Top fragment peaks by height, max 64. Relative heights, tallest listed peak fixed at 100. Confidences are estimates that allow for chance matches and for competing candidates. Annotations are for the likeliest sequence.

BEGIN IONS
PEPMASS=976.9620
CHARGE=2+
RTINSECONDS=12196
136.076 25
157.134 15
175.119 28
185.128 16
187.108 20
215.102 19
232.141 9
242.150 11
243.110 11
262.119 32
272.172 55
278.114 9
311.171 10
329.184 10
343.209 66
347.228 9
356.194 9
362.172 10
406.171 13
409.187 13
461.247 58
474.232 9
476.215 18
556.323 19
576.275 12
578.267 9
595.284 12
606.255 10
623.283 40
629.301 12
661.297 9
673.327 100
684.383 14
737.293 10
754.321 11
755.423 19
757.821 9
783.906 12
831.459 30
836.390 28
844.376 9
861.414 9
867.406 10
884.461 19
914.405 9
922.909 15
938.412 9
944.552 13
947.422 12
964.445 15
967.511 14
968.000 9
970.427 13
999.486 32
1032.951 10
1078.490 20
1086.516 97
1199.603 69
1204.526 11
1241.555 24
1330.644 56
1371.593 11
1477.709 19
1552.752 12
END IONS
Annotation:
175.119 → y1
272.172 → y2
343.209 → y3
556.323 → y5
684.383 → y6
755.423 → y7
884.461 → y8
999.486 → y9
1086.516 → y10
1199.603 → y11
1330.644 → y12
1477.709 → y13
215.102 → b2
362.172 → b3
476.215 → b4
623.283 → b5
754.321 → b6
867.406 → b7
606.255 → b5-NH3
737.293 → b6-NH3
187.108 → a2
595.284 → a5
243.110 → internal-QN
262.119 → internal-FN
409.187 → internal-FNF
Candidate peptides:
1. DVFNFMLSDEAQNVAPR | 0.99
Modifications: none; Backbone bonds with an ion: 14 of 16; Precursor neutral mass: 1951.909 Da

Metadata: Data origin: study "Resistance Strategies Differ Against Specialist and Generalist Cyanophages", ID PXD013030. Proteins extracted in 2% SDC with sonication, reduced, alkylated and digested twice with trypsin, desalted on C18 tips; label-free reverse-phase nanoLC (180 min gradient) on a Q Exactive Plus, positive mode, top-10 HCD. Sample conditions: organism: Synechococcus; treatment: cyanophage infection. Proteins were cut into peptides with trypsin. The fragmentation method was HCD.